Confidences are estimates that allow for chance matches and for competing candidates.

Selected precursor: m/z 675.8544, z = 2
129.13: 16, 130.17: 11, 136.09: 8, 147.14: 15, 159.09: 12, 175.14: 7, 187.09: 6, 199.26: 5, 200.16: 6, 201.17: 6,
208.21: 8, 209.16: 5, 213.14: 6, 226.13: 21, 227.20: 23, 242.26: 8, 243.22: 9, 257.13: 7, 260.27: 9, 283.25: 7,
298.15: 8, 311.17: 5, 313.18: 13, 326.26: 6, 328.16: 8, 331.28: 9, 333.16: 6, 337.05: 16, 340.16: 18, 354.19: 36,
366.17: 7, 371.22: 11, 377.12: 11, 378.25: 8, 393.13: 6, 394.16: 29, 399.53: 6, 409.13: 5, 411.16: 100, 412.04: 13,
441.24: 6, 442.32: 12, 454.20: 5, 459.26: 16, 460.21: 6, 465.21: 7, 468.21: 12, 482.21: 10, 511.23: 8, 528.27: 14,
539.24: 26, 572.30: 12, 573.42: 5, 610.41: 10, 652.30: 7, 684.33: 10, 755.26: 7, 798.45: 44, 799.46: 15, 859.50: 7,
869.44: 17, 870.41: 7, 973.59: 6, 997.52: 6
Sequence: [-17.0265]-QNQGAAPEIQALK (0.99)
Modified residues: ammonia loss on the N-terminus
Error: +0.2 ppm
Matched intensity: 61%
From protein: Protein Hook homolog 3 (Hook3, Q8BUK6)
Protein's organism: Mus musculus
Peak assignments: 129.13 (y1-H2O+), 147.14 (y1+), 226.13 (b2+), 242.26 (y2-H2O+), 243.22 (y2-NH3+), 260.27 (y2+), 313.18 (y3-H2O+), 326.26 (a3+), 331.28 (y3+), 337.05 (b3-NH3+), 354.19 (b3+), 393.13 (b4-H2O+), 394.16 (b4-NH3+), 411.16 (b4+), 412.04 (b4+ isotope), 441.24 (y4-H2O+), 442.32 (y4-NH3+), 454.20 (a5+), 459.26 (y4+), 460.21 (y4+ isotope), 465.21 (b5-NH3+), 482.21 (b5+), 572.30 (y5+), 573.42 (y5+ isotope), 684.33 (y6-NH3+), 798.45 (y7+), 799.46 (y7+ isotope), 869.44 (y8+), 870.41 (y8+ isotope), 997.52 (y10+)

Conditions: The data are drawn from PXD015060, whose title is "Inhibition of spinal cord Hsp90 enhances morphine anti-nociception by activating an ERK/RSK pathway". The sample derives from Mus musculus. Sample conditions: material: spinal cord lysate; extract: SDS-PAGE gel slice, in-gel trypsin digest. Spectra from Orbitrap Fusion Lumos. Fragment tolerance: 0.5 m/z.